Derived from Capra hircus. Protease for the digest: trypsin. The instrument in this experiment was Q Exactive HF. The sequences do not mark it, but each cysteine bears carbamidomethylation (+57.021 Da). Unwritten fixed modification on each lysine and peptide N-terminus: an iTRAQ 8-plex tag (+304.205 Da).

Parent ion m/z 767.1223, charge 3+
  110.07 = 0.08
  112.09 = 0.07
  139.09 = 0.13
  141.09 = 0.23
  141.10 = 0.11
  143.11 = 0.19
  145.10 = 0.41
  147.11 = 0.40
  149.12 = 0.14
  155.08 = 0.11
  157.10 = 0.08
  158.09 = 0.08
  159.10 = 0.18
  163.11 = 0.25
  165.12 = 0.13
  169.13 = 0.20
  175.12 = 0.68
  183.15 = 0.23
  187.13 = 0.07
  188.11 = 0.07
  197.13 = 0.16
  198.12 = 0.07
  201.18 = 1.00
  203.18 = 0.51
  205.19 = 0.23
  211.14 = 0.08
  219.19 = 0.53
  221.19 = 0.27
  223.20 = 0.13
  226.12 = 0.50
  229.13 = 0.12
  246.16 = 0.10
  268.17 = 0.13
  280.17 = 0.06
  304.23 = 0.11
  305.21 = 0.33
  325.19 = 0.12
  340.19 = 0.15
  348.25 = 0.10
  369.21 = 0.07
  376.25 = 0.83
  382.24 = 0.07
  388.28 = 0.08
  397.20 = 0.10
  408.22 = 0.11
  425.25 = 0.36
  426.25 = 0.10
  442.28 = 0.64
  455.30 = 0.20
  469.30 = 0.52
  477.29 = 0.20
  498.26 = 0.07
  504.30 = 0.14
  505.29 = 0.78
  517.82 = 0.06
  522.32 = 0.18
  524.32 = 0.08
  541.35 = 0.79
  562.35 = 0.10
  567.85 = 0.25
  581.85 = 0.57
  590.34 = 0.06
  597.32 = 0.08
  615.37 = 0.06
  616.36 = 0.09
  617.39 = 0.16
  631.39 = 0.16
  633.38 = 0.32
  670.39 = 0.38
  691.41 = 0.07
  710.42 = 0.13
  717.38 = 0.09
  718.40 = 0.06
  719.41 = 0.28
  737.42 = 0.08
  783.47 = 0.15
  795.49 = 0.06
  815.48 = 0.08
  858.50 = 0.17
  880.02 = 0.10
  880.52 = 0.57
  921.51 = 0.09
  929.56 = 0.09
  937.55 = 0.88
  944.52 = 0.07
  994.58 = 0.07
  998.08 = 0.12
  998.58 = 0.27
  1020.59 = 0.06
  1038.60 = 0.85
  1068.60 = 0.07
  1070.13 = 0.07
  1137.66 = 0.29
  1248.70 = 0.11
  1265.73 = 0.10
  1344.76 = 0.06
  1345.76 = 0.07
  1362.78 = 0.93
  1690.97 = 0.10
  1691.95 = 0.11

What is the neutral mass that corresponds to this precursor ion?
The calculation (m/z − 1.00728) × 3 returns 2298.345 Da.

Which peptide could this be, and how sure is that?
AEKPQVTGPIEVPVAR - high, 99%

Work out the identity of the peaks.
{"y1": 175.12, "y2": 246.16, "y4": 442.28, "y5": 541.35, "y6": 670.39, "y7": 783.47, "y8": 880.52, "y9": 937.55, "y10": 1038.60, "y11": 1137.66, "y12": 1265.73, "y13": 1362.78, "b1": 376.25, "b2": 505.29, "b3^2": 469.30, "b4^2": 517.82, "b5^2": 581.85, "b6^2": 631.39, "b8^2": 710.42, "b10^2": 815.48, "b11^2": 880.02, "b12^2": 929.56, "y1-NH3": 158.09, "y2-NH3": 229.13, "y4-NH3": 425.25, "y5-NH3": 524.32, "y10-H2O": 1020.59, "y12-NH3": 1248.70, "y13-H2O": 1344.76, "y13-NH3": 1345.76, "a1": 348.25, "a2": 477.29, "int(GP)": 155.08, "int(VP-CO)": 169.13, "int(PI-CO)": 183.15, "int(VP)": 197.13, "int(PQ-CO)": 198.12, "int(PI)": 211.14, "int(PQ)": 226.12, "int(GPI)": 268.17, "int(PQV)": 325.19, "int(PIE)": 340.19, "int(TGPI)": 369.21, "int(EK)": 562.35, "immonium R-NH3": 112.09}